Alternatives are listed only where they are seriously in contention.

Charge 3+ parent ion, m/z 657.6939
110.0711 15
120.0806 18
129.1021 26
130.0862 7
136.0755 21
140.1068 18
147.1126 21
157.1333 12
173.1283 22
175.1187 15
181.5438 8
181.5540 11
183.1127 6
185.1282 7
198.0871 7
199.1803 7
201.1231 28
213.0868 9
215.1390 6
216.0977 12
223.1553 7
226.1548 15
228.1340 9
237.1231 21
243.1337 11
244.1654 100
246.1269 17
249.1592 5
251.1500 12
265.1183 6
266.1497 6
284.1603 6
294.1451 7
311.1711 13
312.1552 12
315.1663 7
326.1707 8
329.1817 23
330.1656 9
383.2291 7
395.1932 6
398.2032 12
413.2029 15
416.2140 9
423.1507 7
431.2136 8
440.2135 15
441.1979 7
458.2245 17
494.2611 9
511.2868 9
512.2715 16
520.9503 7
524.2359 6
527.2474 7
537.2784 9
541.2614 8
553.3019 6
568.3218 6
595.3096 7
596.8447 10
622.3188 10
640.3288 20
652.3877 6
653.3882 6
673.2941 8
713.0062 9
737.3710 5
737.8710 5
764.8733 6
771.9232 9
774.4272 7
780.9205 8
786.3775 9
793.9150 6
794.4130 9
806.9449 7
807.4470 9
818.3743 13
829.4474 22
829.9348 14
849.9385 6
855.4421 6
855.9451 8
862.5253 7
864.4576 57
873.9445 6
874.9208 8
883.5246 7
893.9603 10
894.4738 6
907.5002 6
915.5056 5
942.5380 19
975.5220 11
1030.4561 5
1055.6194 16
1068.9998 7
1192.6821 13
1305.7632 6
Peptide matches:
1) DSGYLHLLYK(+56.03)RPLDPK: 0.35
Observed mass: 1970.060 Da
Assigned peaks: y2 244.1654, b14(2+) 864.4576, y1-H2O 129.1021, Y immonium 136.0755, y1 147.1126, y2-H2O 226.1548, H immonium 110.0711, b7 786.3775, b13(2+) isotope 807.4470, b14-NH3(2+) 855.9451, internal PLD 326.1707, b6 673.2941, y1-NH3 130.0862, b13(2+) 806.9449, b4 423.1507

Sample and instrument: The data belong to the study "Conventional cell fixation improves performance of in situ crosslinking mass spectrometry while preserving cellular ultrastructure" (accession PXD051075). Species listed for the study: Escherichia coli and Homo sapiens. The digest was prepared with trypsin. Fragmentation by HCD; spectra measured on Orbitrap Eclipse.